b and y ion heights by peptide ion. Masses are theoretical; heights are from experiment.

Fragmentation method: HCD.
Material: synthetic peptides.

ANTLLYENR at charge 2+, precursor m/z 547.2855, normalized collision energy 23
175.119;31 [y1+], 186.087;38 [b2+], 287.135;40 [b3+]
400.219;26 [b4+], 418.204;15 [y3+], 454.745;11 [y7++]
581.268;100 [y4+], 694.352;94 [y5+], 807.436;32 [y6+]
908.484;27 [y7+]

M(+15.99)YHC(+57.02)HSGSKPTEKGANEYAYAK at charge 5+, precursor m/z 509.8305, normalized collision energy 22
147.113;24 [y1+], 218.150;17 [y2+], 308.160;22 [y5++]
373.131;20 [b5++], 381.213;40 [y3+], 452.250;100 [y4+]
465.222;17 [y8++], 481.237;37 [y13+++], 563.249;20 [b15+++]
571.953;18 [y16+++], 600.964;35 [y17+++], 615.314;58 [y5+]
644.277;42 [b17+++], 672.825;26 [y12++], 744.356;14 [y6+]

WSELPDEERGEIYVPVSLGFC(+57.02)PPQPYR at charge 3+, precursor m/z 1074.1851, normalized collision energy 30
175.119;6 [y1+], 274.119;12 [b2+], 403.161;27 [b3+]
435.235;31 [y3+], 459.219;3 [y7++], 516.245;16 [b4+]
563.294;2 [y4+], 613.298;3 [b5+], 660.346;11 [y5+]
661.322;6 [y11++], 664.791;9 [b11++], 721.333;14 [b12++]
728.325;2 [b6+], 757.399;100 [y6+], 759.382;46 [y13++]
802.865;19 [b13++], 808.916;3 [y14++], 852.399;12 [b14++]
900.926;4 [b15++], 917.430;41 [y7+], 1064.498;23 [y8+]
1121.520;87 [y9+], 1142.511;6 [b9+], 1234.604;22 [y10+]
1247.115;3 [y21++], 1321.636;37 [y11+], 1328.575;7 [b11+]
1353.155;37 [y23++], 1393.660;2 [b24++], 1409.697;5 [y24++]
1420.704;8 [y12+], 1441.659;12 [b12+], 1474.218;3 [y25++]
1517.734;100 [y26++], 1517.757;100 [y13+], 1604.723;12 [b13+]
1703.791;41 [b14+]

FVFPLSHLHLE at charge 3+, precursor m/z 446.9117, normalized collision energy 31
148.060;10 [y1+], 247.144;30 [b2+], 261.145;22 [y2+]
324.677;2 [y5++], 368.193;5 [y6++], 394.213;2 [b3+]
398.203;30 [y3+], 424.735;7 [y7++], 473.261;100 [y8++]
491.265;1 [b4+], 511.287;11 [y4+], 546.795;24 [y9++]
596.330;1 [y10++], 596.337;1 [b10++], 648.346;10 [y5+]
735.378;36 [y6+], 848.462;20 [y7+], 945.515;19 [y8+]

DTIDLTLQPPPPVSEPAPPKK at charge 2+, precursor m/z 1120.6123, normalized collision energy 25
217.082;1 [b2+], 330.166;4 [b3+], 445.193;13 [b4+]
469.313;8 [y4+], 558.277;20 [b5+], 622.356;1 [y12++]
637.403;6 [y6+], 659.325;29 [b6+], 670.882;20 [y13++]
734.912;2 [y14++], 766.446;1 [y7+], 772.409;21 [b7+]
791.454;1 [y15++], 841.977;3 [y16++], 853.478;2 [y8+]
898.519;3 [y17++], 900.467;36 [b8+], 956.033;1 [y18++]
997.520;5 [b9+], 1063.099;1 [y20++], 1094.573;1 [b10+]
1146.652;4 [y11+], 1243.704;11 [y12+], 1340.757;100 [y13+]
1468.816;2 [y14+]